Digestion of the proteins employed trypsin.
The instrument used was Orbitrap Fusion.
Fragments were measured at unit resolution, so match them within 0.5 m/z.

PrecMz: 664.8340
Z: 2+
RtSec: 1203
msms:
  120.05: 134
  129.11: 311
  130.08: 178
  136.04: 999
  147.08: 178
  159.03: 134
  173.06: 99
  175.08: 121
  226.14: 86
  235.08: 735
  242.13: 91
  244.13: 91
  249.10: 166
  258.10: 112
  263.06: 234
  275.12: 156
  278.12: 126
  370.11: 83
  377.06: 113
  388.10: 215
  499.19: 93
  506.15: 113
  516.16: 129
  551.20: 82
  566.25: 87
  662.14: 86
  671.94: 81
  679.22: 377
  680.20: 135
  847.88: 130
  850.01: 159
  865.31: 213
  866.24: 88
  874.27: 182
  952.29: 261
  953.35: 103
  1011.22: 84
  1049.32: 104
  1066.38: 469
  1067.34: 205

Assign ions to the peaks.
m/z 147.08: y1 +K
m/z 275.12: y2 +Q
m/z 388.10: y3 +L
m/z 516.16: y4 +Q
m/z 679.22: y5 +Y
m/z 865.31: y6 +W
m/z 952.29: y7 +S
m/z 1066.38: y8 +N
m/z 263.06: b2 +VY
m/z 377.06: b3 +N
m/z 258.10: y2-NH3
m/z 370.11: y3-H2O
m/z 499.19: y4-NH3
m/z 1049.32: y8-NH3
m/z 235.08: a2
m/z 129.11: y1-H2O or y2-H2O²⁺
m/z 136.04: Y immonium
m/z 159.03: W immonium
m/z 680.20: y5 isotope
m/z 866.24: y6 isotope
m/z 953.35: y7 isotope
m/z 1067.34: y8 isotope

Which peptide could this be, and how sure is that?
VYNSWYQLQK, probability 0.99

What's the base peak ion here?
mz=136.04; ion=Y immonium; description=the immonium ion of tyrosine

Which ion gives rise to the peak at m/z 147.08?
The ion observed at m/z 147.08 is y1. It represents the last residue (K), charge 1+.